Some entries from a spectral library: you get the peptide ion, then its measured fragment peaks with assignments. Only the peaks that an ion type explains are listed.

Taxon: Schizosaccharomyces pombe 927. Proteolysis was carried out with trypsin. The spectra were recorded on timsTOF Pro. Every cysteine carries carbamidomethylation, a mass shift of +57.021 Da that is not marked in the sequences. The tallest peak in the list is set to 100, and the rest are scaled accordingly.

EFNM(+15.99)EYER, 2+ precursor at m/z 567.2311
249.123;12 a2
304.163;61 y2
373.153;26 b3-H2O
467.225;100 y3
520.185;14 b4-H2O
578.256;21 y4-H2O
596.270;79 y4
679.304;66 y5-CH4SO
743.302;17 y5
793.344;67 y6-CH4SO
857.343;57 y6
Confidence: near certain

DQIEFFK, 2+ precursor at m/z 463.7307
244.091;18 b2
294.179;30 y2
441.249;28 y3
570.291;100 y4
683.376;90 y5
794.408;25 y6-NH3
Confidence: near certain

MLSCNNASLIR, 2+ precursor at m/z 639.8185
332.165;20 b3
474.238;19 y8++
488.324;19 y4
559.357;28 y5
574.295;21 y10++
673.405;100 y6
787.432;73 y7
947.467;30 y8
1034.508;69 y9
1035.506;71 y9 M+1
Confidence: near certain

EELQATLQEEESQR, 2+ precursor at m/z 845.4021
259.089;60 b2
372.174;37 b3
390.214;12 y3
482.222;44 b4-H2O
500.237;42 b4
502.232;11 y4-NH3
519.255;65 y4
553.257;16 b5-H2O
571.270;56 b5
631.267;12 y5-NH3
648.298;33 y5
650.810;16 y11-H2O++
651.317;23 y11-H2O++ M+1
654.310;30 b6-H2O
672.323;22 b6
707.356;13 y12-H2O++
716.354;13 y12++
759.334;18 y6-H2O
767.403;13 b7-H2O
777.336;68 y6
888.371;15 y7-NH3
905.398;52 y7
1018.476;19 y8
1119.529;100 y9
1190.566;36 y10
Confidence: near certain

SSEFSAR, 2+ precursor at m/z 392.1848
333.190;88 y3
364.151;8 int SEF
480.259;100 y4
591.290;16 y5-H2O
609.296;40 y5
696.334;81 y6
Confidence: near certain